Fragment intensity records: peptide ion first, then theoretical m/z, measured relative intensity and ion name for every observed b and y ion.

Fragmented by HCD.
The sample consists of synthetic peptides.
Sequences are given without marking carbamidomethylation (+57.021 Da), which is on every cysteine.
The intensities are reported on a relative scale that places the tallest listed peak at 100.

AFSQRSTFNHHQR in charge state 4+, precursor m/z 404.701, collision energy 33
- 440.236 ... 100 (y3)
- 466.564 ... 90 (y11 3+)
- 303.178 ... 47 (y2)
- 220.622 ... 35 (y3 2+)
- 175.119 ... 33 (y1)
- 289.151 ... 32 (y4 2+)
- 515.587 ... 28 (y12 3+)
- 577.295 ... 27 (y4)
- 691.338 ... 24 (y5)
- 699.343 ... 20 (y11 2+)
- 219.113 ... 9 (b2)
- 470.231 ... 8 (y7 2+)
- 655.827 ... 8 (y10 2+)
- 346.173 ... 7 (y5 2+)
- 437.554 ... 3 (y10 3+)
- 513.747 ... 3 (y8 2+)
- 838.407 ... 2 (y6)

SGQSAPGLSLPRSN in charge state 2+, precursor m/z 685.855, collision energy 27
- 940.521 ... 100 (y9)
- 431.188 ... 17 (b5)
- 470.764 ... 16 (y9 2+)
- 473.247 ... 16 (y4)
- 673.363 ... 12 (y6)
- 273.119 ... 11 (b3)
- 1098.590 ... 7 (y11)
- 1011.558 ... 6 (y10)
- 360.151 ... 5 (b4)
- 586.331 ... 5 (y5)
- 843.468 ... 4 (y8)
- 506.283 ... 3 (y10 2+)
- 145.061 ... 2 (b2)
- 698.347 ... 2 (b8)
- 786.447 ... 2 (y7)
- 898.463 ... 1 (b10)

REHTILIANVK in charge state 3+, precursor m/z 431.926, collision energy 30
- 432.259 ... 100 (b7 2+)
- 657.429 ... 99 (y6)
- 423.210 ... 71 (b3)
- 431.261 ... 71 (y4)
- 544.345 ... 70 (y5)
- 262.632 ... 60 (b4 2+)
- 524.258 ... 60 (b4)
- 637.342 ... 36 (b5)
- 147.113 ... 35 (y1)
- 375.716 ... 33 (b6 2+)
- 212.109 ... 29 (b3 2+)
- 319.174 ... 26 (b5 2+)
- 750.426 ... 22 (b6)
- 360.224 ... 20 (y3)
- 246.181 ... 18 (y2)
- 770.513 ... 15 (y7)
- 286.151 ... 14 (b2)
- 467.777 ... 7 (b8 2+)
- 934.547 ... 5 (b8)
- 863.510 ... 4 (b7)
- 1048.590 ... 4 (b9)
- 871.561 ... 2 (y8)
- 216.134 ... 1 (y4 2+)
- 272.676 ... 1 (y5 2+)

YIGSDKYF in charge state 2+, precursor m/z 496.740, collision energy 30
- 716.325 ... 100 (y6)
- 277.155 ... 30 (b2)
- 829.409 ... 16 (y7)
- 457.245 ... 12 (y3)
- 166.086 ... 11 (y1)
- 664.330 ... 9 (b6)
- 329.150 ... 6 (y2)
- 572.271 ... 6 (y4)
- 334.176 ... 5 (b3)
- 659.304 ... 5 (y5)
- 827.393 ... 4 (b7)

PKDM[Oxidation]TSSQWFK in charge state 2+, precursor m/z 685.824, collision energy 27
- 637.298 ... 100 (y10 2+)
- 1145.493 ... 95 (y9)
- 226.155 ... 86 (b2)
- 294.181 ... 66 (y2)
- 147.113 ... 42 (y1)
- 1077.467 ... 34 (b9)
- 891.388 ... 32 (b8)
- 480.261 ... 31 (y3)
- 1224.535 ... 26 (b10)
- 341.182 ... 25 (b3)
- 883.431 ... 24 (y7)
- 782.383 ... 23 (y6)
- 1030.466 ... 23 (y8)
- 539.237 ... 18 (b9 2+)
- 612.771 ... 16 (b10 2+)
- 676.297 ... 15 (b6)
- 695.351 ... 12 (y5)
- 589.265 ... 9 (b5)
- 488.217 ... 8 (b4)
- 608.319 ... 7 (y4)
- 1273.588 ... 7 (y10)
- 763.329 ... 5 (b7)

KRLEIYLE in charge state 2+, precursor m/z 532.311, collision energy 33
- 803.477 ... 100 (b6)
- 640.414 ... 52 (b5)
- 148.060 ... 37 (y1)
- 261.145 ... 33 (y2)
- 527.330 ... 27 (b4)
- 916.561 ... 20 (b7)
- 402.242 ... 16 (b6 2+)
- 320.711 ... 6 (b5 2+)
- 458.784 ... 6 (b7 2+)
- 285.203 ... 3 (b2)
- 398.287 ... 2 (b3)
- 424.208 ... 2 (y3)
- 935.520 ... 2 (y7)

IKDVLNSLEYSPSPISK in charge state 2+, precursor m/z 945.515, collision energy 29
- 628.366 ... 100 (y6)
- 1321.663 ... 81 (y12)
- 444.282 ... 75 (y4)
- 715.398 ... 75 (y7)
- 1007.504 ... 64 (y9)
- 1434.747 ... 59 (y13)
- 878.462 ... 57 (y8)
- 1207.620 ... 57 (y11)
- 234.145 ... 49 (y2)
- 456.282 ... 46 (b4)
- 1648.843 ... 42 (y15)
- 888.973 ... 41 (y16 2+)
- 357.213 ... 34 (b3)
- 569.366 ... 33 (b5)
- 1120.589 ... 30 (y10)
- 242.186 ... 29 (b2)
- 1262.663 ... 25 (b11)
- 1175.631 ... 23 (b10)
- 1012.567 ... 20 (b9)
- 883.525 ... 19 (b8)
- 683.409 ... 18 (b6)
- 1533.816 ... 16 (y14)
- 770.441 ... 15 (b7)
- 1446.747 ... 14 (b13)
- 531.314 ... 12 (y5)
- 147.113 ... 10 (y1)
- 1656.884 ... 10 (b15)
- 828.946 ... 4 (b15 2+)
- 772.404 ... 3 (b14 2+)
- 1543.800 ... 3 (b14)

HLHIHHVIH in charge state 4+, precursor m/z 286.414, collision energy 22
- 156.077 ... 100 (y1)
- 253.148 ... 78 (y4 2+)
- 321.677 ... 58 (y5 2+)
- 251.150 ... 45 (b2)
- 269.161 ... 42 (y2)
- 388.209 ... 42 (b3)
- 194.608 ... 31 (b3 2+)
- 505.288 ... 28 (y4)
- 368.229 ... 26 (y3)
- 378.219 ... 26 (y6 2+)
- 319.680 ... 22 (b5 2+)
- 335.863 ... 21 (y8 3+)
- 501.293 ... 21 (b4)
- 252.482 ... 14 (y6 3+)
- 259.142 ... 12 (b6 3+)
- 638.352 ... 8 (b5)
- 184.618 ... 5 (y3 2+)

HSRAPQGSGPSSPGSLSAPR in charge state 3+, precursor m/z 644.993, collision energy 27
- 784.431 ... 100 (y8)
- 575.273 ... 45 (b12 2+)
- 392.719 ... 41 (y8 2+)
- 531.757 ... 27 (b11 2+)
- 878.423 ... 27 (b9)
- 898.456 ... 27 (y19 2+)
- 439.715 ... 23 (b9 2+)
- 528.278 ... 23 (y11 2+)
- 687.378 ... 18 (y7)
- 871.463 ... 18 (y9)
- 958.495 ... 14 (y10)
- 1055.548 ... 14 (y11)
- 339.178 ... 9 (b6 2+)
- 411.204 ... 9 (b8 2+)
- 430.241 ... 9 (y4)
- 436.235 ... 9 (y9 2+)
- 488.241 ... 9 (b10 2+)
- 556.788 ... 9 (y12 2+)
- 630.357 ... 9 (y6)
- 821.401 ... 9 (b8)
- 854.940 ... 9 (y18 2+)
- 1112.569 ... 9 (y12)
- 1149.540 ... 9 (b12)
- 543.325 ... 5 (y5)
- 677.348 ... 5 (b6)
- 695.827 ... 5 (b15 2+)
- 734.369 ... 5 (b7)
- 741.371 ... 5 (y16 2+)